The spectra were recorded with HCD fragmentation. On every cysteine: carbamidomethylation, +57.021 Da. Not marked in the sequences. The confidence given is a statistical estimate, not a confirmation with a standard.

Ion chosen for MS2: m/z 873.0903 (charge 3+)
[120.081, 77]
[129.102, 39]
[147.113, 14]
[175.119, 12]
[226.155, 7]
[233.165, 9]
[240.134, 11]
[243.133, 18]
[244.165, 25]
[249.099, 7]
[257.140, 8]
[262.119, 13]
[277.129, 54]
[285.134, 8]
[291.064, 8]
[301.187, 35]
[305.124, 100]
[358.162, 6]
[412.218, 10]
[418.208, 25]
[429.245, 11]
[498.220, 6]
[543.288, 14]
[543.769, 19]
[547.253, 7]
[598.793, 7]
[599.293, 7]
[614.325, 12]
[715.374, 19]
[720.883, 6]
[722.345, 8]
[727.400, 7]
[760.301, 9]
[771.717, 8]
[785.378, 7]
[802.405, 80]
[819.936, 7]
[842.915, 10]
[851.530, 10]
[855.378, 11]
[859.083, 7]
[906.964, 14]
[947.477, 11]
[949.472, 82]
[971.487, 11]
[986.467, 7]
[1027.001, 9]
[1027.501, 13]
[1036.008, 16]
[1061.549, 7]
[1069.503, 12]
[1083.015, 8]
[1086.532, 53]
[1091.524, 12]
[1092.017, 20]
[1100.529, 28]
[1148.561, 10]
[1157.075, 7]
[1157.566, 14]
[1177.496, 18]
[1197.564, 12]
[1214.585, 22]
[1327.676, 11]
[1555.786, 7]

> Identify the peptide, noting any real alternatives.
(+43.01)-GGFIEEEKEDLLQHFSTANQGPK
Certainty: high, 99%

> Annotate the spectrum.
Imm-F 120.08 | y(1)-H2O 129.10 | y(1) 147.11 | y(2)-H2O 226.16 | internal IE 243.13 | y(2) 244.17 | internal HF-CO 257.14 | a(3) 277.13 | internal HF 285.13 | y(3) 301.19 | b(3) 305.12 | internal EDL 358.16 | y(4)-NH3 412.22 | b(4) 418.21 | y(4) 429.25 | y(5) 543.29 | y(10) 2+ 543.77 | b(5) 547.25 | y(11)-H2O 2+ 598.79 | y(11)-H2O 2+ iso1 599.29 | y(6) 614.33 | y(7) 715.37 | y(13) 2+ 720.88 | y(20) 3+ 771.72 | y(8)-NH3 785.38 | y(8) 802.41 | y(15) 2+ 842.92 | y(16) 2+ 906.96 | y(9) 949.47 | y(17) 2+ 971.49 | y(18)-H2O 2+ 1027.00 | y(18)-NH3 2+ 1027.50 | y(18) 2+ 1036.01 | y(10)-NH3 1069.50 | y(10) 1086.53 | y(19)-H2O 2+ 1091.52 | y(19)-NH3 2+ 1092.02 | y(19) 2+ 1100.53 | y(20)-NH3 2+ 1148.56 | y(20) 2+ 1157.08 | b(10) 1177.50 | y(11)-NH3 1197.56 | y(11) 1214.59 | y(12) 1327.68 | y(14) 1555.79